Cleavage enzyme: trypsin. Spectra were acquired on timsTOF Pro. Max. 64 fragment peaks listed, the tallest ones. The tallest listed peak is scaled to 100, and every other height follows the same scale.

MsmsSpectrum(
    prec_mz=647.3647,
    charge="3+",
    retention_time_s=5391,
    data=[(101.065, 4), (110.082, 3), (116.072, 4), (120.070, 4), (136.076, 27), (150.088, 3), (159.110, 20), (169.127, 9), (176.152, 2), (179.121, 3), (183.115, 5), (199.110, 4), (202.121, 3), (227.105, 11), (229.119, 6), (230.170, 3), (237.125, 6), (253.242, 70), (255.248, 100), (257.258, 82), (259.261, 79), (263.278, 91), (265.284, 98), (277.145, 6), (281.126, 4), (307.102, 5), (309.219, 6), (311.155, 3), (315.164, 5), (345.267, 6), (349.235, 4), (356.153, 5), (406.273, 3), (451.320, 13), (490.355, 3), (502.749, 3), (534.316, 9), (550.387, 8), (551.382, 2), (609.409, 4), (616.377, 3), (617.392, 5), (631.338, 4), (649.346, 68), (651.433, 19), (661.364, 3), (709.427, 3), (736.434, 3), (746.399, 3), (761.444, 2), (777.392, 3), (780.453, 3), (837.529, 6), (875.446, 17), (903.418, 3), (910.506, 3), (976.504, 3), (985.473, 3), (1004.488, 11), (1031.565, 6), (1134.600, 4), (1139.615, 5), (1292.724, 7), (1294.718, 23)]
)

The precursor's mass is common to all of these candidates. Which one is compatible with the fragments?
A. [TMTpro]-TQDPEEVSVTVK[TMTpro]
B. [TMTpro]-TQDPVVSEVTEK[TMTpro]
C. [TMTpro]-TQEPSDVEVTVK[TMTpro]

Selected: A, [TMTpro]-TQDPEEVSVTVK[TMTpro]. Matching the b and y ions to the spectrum gives 9 for A, 5 for B and 4 for C.

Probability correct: 99%
Peak labels: 451.32 -> y1, 534.32 -> b2, 550.39 -> y2, 631.34 -> b3-H2O, 649.35 -> b3, 651.43 -> y3, 746.40 -> b4, 837.53 -> y5, 875.45 -> b5, 1004.49 -> b6